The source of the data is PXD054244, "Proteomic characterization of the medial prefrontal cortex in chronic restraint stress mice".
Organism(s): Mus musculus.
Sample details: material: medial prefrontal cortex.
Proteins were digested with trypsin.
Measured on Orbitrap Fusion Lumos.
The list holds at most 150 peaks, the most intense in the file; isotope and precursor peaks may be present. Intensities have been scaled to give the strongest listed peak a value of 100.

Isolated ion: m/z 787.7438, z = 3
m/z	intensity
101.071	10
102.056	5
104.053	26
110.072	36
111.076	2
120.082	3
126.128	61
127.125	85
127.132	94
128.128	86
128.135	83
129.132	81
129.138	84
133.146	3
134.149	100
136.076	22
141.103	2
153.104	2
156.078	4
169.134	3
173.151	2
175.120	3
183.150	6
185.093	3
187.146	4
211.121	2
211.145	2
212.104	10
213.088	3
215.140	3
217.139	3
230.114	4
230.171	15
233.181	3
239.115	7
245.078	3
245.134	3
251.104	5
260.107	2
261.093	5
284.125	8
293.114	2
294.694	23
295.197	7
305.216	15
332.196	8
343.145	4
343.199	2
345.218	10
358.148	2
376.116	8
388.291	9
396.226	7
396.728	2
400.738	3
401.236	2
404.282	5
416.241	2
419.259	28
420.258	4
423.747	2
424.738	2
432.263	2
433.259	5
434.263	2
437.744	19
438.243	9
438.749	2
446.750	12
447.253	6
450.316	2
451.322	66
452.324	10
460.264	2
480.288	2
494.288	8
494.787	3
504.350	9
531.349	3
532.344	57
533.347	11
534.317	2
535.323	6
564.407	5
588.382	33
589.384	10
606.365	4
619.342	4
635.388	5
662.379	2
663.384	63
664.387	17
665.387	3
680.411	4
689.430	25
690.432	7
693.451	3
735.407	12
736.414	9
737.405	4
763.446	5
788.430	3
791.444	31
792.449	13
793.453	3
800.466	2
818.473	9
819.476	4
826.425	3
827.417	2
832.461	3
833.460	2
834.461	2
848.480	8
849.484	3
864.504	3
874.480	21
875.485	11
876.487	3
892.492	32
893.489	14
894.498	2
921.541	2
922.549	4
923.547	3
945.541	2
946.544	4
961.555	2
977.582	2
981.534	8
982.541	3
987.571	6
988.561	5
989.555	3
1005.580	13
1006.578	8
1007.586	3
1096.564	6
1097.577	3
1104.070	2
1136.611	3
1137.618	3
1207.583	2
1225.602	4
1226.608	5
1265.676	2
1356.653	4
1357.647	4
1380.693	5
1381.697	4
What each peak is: 451.322 = y1 +K(tmtpro), 588.382 = y2 +H, 294.694 = y2^2, 689.430 = y3 +T, 345.218 = y3^2, 818.473 = y4 +E, 981.534 = y5 +Y, 1096.564 = y6 +D, 1225.602 = y7 +E, 1356.653 = y8 +M, 419.259 = b1 +(tmtpro)-N, 532.344 = b2 +L, 663.384 = b3 +M, 791.444 = b4 +Q, 892.492 = b5 +T, 1005.580 = b6 +L, 1136.611 = b7 +M, 1380.693 = b9 +ED, 800.466 = y4-H2O, 400.738 = y4-H2O^2, 874.480 = b5-H2O, 987.571 = b6-H2O, 504.350 = a2, 635.388 = a3, 763.446 = a4, 977.582 = a6, 187.146 = int(TL-CO), 211.121 = int(TH-CO), 212.104 = int(QT-H2O), 215.140 = int(TL), 217.139 = int(LM-CO), 230.114 = int(QT), 239.115 = int(TH), 245.078 = int(ED), 245.134 = int(LM), 260.107 = int(MQ), 261.093 = int(ME), 293.114 = int(YE), 343.199 = int(QTL), 376.116 = int(MED), 101.071 = imm. Q, 102.056 = imm. E, 104.053 = imm. M, 110.072 = imm. H, 136.076 = imm. Y, 305.216 = intact tag, 126.128 = tag reporter, 127.125 = tag reporter, 127.132 = tag reporter, 128.128 = tag reporter, 128.135 = tag reporter, 129.132 = tag reporter, 129.138 = tag reporter, 133.146 = tag reporter, 134.149 = tag reporter, 111.076 = imm. H+i, 295.197 = y2^2+i, 401.236 = y4-H2O^2+i, 452.324 = y1+i, 533.347 = b2+i, 589.384 = y2+i, 664.387 = b3+i, 665.387 = b3+2i, 690.432 = y3+i, 792.449 = b4+i, 793.453 = b4+2i, 819.476 = y4+i, 875.485 = b5-H2O+i, 876.487 = b5-H2O+2i, 893.489 = b5+i, 894.498 = b5+2i, 982.541 = y5+i, 1006.578 = b6+i, 1007.586 = b6+2i, 1137.618 = b7+i, 1226.608 = y7+i, 1357.647 = y8+i, 1381.697 = b9+i
Peptide matches:
  (tmtpro)-NLMQTLMEDYETHK(tmtpro), firm
Chemical formula: C90[13C]14H167N21[15N]4O32S2
Monoisotopic mass: 2360.2001 Da
Backbone bonds with an ion: 13 of 13
Stretches of unproven order: none